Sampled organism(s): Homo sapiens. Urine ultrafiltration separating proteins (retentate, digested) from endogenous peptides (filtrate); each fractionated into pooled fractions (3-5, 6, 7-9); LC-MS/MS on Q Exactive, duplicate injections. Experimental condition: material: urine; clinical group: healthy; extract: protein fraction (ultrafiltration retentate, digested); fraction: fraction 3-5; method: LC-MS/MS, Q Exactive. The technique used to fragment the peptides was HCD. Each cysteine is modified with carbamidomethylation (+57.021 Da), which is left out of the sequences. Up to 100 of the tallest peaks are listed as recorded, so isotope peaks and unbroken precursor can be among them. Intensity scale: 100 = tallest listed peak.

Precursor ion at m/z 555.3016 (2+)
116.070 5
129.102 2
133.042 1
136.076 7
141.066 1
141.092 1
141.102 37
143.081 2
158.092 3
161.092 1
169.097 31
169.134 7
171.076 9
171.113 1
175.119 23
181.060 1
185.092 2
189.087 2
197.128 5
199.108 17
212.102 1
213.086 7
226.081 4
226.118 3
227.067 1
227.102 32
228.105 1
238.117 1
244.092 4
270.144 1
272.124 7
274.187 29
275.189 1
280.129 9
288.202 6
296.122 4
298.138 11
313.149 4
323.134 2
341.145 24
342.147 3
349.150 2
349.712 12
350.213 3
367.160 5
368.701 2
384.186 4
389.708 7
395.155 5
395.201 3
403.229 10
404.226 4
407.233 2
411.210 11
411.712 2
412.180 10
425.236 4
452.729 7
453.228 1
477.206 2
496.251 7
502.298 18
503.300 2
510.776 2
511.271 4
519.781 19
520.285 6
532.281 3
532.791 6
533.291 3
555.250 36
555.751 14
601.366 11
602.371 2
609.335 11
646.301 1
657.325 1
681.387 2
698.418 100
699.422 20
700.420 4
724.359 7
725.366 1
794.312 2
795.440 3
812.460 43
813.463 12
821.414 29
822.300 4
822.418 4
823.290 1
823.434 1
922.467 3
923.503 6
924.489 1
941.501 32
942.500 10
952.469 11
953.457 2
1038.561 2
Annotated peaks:
- 175.119: y1
- 274.187: y2
- 403.229: y3
- 502.298: y4
- 601.366: y5
- 698.418: y6
- 349.712: y6++
- 812.460: y7
- 941.501: y8
- 1038.561: y9
- 519.781: y9++
- 169.097: b2
- 298.138: b3
- 412.180: b4
- 158.092: y1-NH3
- 681.387: y6-NH3
- 795.440: y7-NH3
- 510.776: y9-H2O++
- 511.271: y9-NH3++
- 280.129: b3-H2O
- 395.155: b4-NH3
- 141.102: a2
- 270.144: a3
- 384.186: a4
- 169.134: PV-CO internal
- 197.128: PV internal
- 199.108: PE-CO internal
- 212.102: NP internal
- 226.081: EN-H2O internal
- 227.102: PE internal
- 244.092: EN internal
- 323.134: PEN-H2O internal
- 341.145: PEN internal
- 425.236: PVVE internal
- 228.105: PE internal isotope
- 275.189: y2 isotope
- 342.147: PEN internal isotope
- 350.213: y6++ isotope
- 503.300: y4 isotope
- 520.285: y9++ isotope
- 602.371: y5 isotope
- 699.422: y6 isotope
- 700.420: y6 2nd isotope
- 813.463: y7 isotope
- 942.500: y8 isotope
Proposed peptide: APENPVVEVR, probability 99%
Chemical formula: C48H80N14O16
Cleavages seen: 9 of 9
Observed mass: 1108.589 Da
Order not shown by the fragments: none